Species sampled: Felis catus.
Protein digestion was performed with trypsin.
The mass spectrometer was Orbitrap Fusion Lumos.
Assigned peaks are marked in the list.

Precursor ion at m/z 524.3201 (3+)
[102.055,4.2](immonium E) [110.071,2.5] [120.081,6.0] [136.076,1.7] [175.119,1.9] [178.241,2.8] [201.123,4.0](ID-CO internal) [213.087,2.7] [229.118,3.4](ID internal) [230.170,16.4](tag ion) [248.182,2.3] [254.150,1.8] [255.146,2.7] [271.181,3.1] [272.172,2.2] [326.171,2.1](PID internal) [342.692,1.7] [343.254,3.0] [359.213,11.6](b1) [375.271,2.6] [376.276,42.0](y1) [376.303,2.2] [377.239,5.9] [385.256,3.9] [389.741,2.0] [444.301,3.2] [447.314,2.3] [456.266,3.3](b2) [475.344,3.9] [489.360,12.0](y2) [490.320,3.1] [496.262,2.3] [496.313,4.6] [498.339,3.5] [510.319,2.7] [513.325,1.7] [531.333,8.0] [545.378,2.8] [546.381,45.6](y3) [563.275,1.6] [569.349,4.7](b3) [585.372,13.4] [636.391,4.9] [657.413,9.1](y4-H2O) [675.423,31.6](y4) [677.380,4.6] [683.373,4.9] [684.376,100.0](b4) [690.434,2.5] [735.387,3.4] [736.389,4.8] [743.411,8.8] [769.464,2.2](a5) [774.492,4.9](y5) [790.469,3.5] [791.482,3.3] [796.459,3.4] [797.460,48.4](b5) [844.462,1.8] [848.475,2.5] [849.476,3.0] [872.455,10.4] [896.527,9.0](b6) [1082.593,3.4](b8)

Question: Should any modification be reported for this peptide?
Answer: Yep: a TMT 6/10/11-plex tag on the N-terminus and a TMT 6/10/11-plex tag on K10.

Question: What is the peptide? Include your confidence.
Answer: [TMT6plex]-EPIDIVEGIK[TMT6plex]
Posterior probability: 99%